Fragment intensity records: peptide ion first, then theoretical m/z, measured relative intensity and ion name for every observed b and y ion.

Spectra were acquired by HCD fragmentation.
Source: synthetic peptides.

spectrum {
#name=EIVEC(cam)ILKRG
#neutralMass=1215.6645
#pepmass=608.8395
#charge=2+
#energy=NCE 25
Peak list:
232.140(17) y(2)
243.134(40) b(2)
342.202(16) b(3)
360.235(19) y(3)
373.721(7) y(6)^2
438.242(22) y(7)^2
471.245(10) b(4)
473.319(17) y(4)
487.776(100) y(8)^2
544.318(21) y(9)^2
571.324(27) b(9)^2
586.404(20) y(5)
746.434(47) y(6)
875.477(76) y(7)
974.545(77) y(8)
}

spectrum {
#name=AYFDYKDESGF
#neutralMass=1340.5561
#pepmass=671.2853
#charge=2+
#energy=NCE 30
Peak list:
166.086(56) y(1)
223.108(39) y(2)
235.108(100) b(2)
310.140(8) y(3)
382.176(6) b(3)
497.203(11) b(4)
660.266(3) b(5)
682.304(33) y(6)
845.368(47) y(7)
903.388(4) b(7)
960.395(53) y(8)
1032.431(4) b(8)
1107.463(67) y(9)
1119.463(5) b(9)
1176.484(4) b(10)
}

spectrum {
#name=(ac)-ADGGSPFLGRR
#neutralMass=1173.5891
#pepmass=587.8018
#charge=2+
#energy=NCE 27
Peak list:
175.119(6) y(1)
229.082(2) b(2)
286.103(3) b(3)
343.125(5) b(4)
373.227(6) y(6)^2
430.157(3) b(5)
445.254(1) y(8)^2
473.764(100) y(9)^2
531.278(4) y(10)^2
745.447(3) y(6)
1000.485(4) b(10)
}

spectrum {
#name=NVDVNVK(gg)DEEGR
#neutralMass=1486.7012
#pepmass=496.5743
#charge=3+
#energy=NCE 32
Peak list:
175.119(5) y(1)
214.119(31) b(2)
232.140(23) y(2)
329.146(38) b(3)
361.183(19) y(3)
424.199(17) y(6)^2
428.214(10) b(4)
473.733(20) y(7)^2
490.226(28) y(4)
530.755(14) y(8)^2
542.257(2) b(5)
580.289(5) y(9)^2
605.253(100) y(5)
628.791(2) b(10)^2
637.802(5) y(10)^2
641.325(4) b(6)
847.390(67) y(6)
946.459(25) y(7)
1060.502(20) y(8)
}

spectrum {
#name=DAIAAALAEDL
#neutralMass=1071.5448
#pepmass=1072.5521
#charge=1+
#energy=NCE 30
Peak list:
132.102(3) y(1)
187.071(4) b(2)
247.129(4) y(2)
300.155(24) b(3)
371.193(35) b(4)
376.171(3) y(3)
442.230(60) b(5)
447.209(3) y(4)
513.267(100) b(6)
560.293(3) y(5)
626.351(29) b(7)
697.388(10) b(8)
}

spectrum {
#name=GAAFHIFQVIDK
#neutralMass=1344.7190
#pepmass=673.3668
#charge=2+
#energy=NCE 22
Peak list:
147.113(18) y(1)
200.103(19) b(3)
262.140(75) y(2)
347.171(13) b(4)
375.224(16) y(3)
484.230(63) b(5)
500.285(76) y(8)^2
573.819(53) y(9)^2
597.314(70) b(6)
602.351(10) y(5)
609.338(45) y(10)^2
744.383(16) b(7)
749.419(100) y(6)
862.503(87) y(7)
971.510(44) b(9)
999.562(87) y(8)
1084.594(47) b(10)
}

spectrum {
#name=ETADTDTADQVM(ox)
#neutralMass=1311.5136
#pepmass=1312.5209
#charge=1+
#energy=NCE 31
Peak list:
166.053(61) y(1)
231.098(13) b(2)
265.122(100) y(2)
393.180(27) y(3)
417.162(23) b(4)
508.207(39) y(4)
518.209(39) b(5)
579.244(17) y(5)
633.236(48) b(6)
734.284(49) b(7)
805.321(52) b(8)
920.348(56) b(9)
1048.406(44) b(10)
1147.475(21) b(11)
}

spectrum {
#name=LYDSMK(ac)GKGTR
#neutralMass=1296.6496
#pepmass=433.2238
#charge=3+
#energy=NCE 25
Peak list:
175.119(2) y(1)
277.155(6) b(2)
333.188(4) y(3)
344.709(3) y(6)^2
410.229(5) y(7)^2
453.745(21) y(8)^2
511.258(100) y(9)^2
511.752(35) b(9)^2
518.305(10) y(5)
592.790(57) y(10)^2
688.410(5) y(6)
819.451(2) y(7)
906.483(1) y(8)
}

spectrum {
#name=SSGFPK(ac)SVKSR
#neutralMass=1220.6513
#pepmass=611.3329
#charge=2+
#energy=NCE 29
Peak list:
175.071(5) b(2)
175.119(3) y(1)
232.093(14) b(3)
262.151(4) y(2)
379.161(7) b(4)
390.246(4) y(3)
422.256(89) y(7)^2
489.314(4) y(4)
495.790(19) y(8)^2
524.301(17) y(9)^2
567.817(7) y(10)^2
576.346(13) y(5)
746.452(6) y(6)
843.505(100) y(7)
990.573(1) y(8)
1047.595(5) y(9)
}

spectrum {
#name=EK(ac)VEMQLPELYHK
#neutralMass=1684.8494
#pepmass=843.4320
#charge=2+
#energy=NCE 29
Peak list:
147.113(4) y(1)
284.172(19) y(2)
300.155(54) b(2)
399.224(25) b(3)
447.235(16) y(3)
528.266(15) b(4)
560.319(10) y(4)
659.307(3) b(5)
786.414(100) y(6)
899.499(39) y(7)
1027.557(22) y(8)
1158.598(32) y(9)
1287.640(53) y(10)
1386.709(35) y(11)
}

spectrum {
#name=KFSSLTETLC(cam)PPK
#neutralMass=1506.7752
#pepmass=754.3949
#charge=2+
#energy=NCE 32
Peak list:
147.113(8) y(1)
244.166(21) y(2)
276.171(9) b(2)
341.218(100) y(3)
363.203(3) b(3)
447.732(2) b(8)^2
501.249(17) y(4)
563.319(7) b(5)
715.381(11) y(6)
844.423(8) y(7)
894.457(3) b(8)
945.471(20) y(8)
1007.541(8) b(9)
1058.555(7) y(9)
1145.587(10) y(10)
1167.571(15) b(10)
1232.619(28) y(11)
1379.688(17) y(12)
}

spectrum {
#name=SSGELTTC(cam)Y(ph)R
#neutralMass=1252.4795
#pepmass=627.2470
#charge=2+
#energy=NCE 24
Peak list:
175.071(6) b(2)
361.135(31) b(4)
474.219(30) b(5)
540.215(23) y(8)^2
575.267(9) b(6)
578.179(23) y(3)
679.227(59) y(4)
780.275(100) y(5)
893.359(41) y(6)
1079.423(8) y(8)
}

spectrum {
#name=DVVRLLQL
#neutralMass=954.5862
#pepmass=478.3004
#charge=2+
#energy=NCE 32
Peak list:
132.102(36) y(1)
215.103(37) b(2)
260.160(10) y(2)
292.182(6) b(5)^2
470.272(39) b(4)
583.356(53) b(5)
642.430(23) y(5)
696.440(100) b(6)
741.498(86) y(6)
824.499(56) b(7)
}